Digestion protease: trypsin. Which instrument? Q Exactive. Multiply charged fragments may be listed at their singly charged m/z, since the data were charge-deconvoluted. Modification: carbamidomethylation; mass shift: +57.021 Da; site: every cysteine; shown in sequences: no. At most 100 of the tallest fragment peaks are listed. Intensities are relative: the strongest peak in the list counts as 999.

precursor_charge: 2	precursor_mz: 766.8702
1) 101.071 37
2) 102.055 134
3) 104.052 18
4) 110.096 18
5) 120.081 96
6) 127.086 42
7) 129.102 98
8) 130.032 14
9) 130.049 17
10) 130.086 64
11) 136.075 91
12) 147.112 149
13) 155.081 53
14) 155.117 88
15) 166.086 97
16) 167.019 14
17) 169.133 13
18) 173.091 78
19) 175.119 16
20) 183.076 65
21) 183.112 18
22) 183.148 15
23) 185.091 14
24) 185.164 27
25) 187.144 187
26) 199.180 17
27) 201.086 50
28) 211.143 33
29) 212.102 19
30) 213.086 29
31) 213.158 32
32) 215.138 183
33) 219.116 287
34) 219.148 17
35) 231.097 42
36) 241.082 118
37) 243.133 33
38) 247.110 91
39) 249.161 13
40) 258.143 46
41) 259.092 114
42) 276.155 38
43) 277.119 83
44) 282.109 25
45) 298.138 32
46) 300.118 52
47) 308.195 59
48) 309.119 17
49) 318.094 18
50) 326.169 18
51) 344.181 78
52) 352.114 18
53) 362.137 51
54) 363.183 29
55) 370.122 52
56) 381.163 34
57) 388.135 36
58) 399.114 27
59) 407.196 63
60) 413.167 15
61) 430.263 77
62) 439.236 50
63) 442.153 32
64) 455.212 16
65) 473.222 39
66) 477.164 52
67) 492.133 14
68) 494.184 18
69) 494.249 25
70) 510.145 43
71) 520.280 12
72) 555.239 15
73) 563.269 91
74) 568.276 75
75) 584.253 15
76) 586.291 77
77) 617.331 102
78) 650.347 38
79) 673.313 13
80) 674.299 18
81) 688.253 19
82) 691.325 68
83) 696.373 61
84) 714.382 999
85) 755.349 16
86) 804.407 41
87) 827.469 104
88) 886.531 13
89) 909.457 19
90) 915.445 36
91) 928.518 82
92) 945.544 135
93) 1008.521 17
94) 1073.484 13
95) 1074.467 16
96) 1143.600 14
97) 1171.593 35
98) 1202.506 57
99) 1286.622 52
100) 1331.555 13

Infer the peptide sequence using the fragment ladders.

Precursor record: m/z 766.8702 | charge 2+ | neutral mass 1531.726 Da.

y series read C-terminus first; origin at water plus a proton (19.018):
y1 147.112: +128.094 = K
y2 276.155: +129.043 = E
y3 407.196: +131.041 = M
y4 520.280: +113.084 = L/I
y5 617.331: +97.051 = P
y6 714.382: +97.051 = P
y7 827.469: +113.087 = L/I
y8 928.518: +101.049 = T
y10 1171.593: +243.075 = a gap consistent with D + Q, or E + N
y11 1286.622: +115.029 = D
MH+ - last y ion: 246.11 = a gap consistent with M(+15.99) + V

b ions read from the N-terminal end; the starting point is a proton (1.007):
b2 247.110: +246.103 = a gap consistent with M(+15.99) + V
b3 362.137: +115.027 = D
b4 477.164: +115.027 = D

From b 477.164, y 928.518 and the neutral mass: 128.06 = Q

From these steps alone: <gap 246.103>DDQTLPPLMEK. Read L as L or I.

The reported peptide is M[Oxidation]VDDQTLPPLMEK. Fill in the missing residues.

246.103 = M[Oxidation]V (calculated 246.104)
Total: 1531.726 Da calculated, 1531.726 Da from the precursor.

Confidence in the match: 0.99
Peak assignments:
imm Q	101.071
imm E	102.055
imm M	104.052
y1-H2O	129.102
y1-NH3	130.086
y1	147.112
b2-CH4SO	183.112
a2	219.116
b2	247.110
y2-H2O	258.143
y2	276.155
b3-CH4SO	298.138
int LPP	308.195
b3	362.137
y3	407.196
b4-CH4SO	413.167
int PPLM	439.236
b4	477.164
y4	520.280
int PPLME	568.276
y5	617.331
b6-H2O	688.253
y6-H2O	696.373
y6	714.382
y7	827.469
y8	928.518
y10	1171.593
y11	1286.622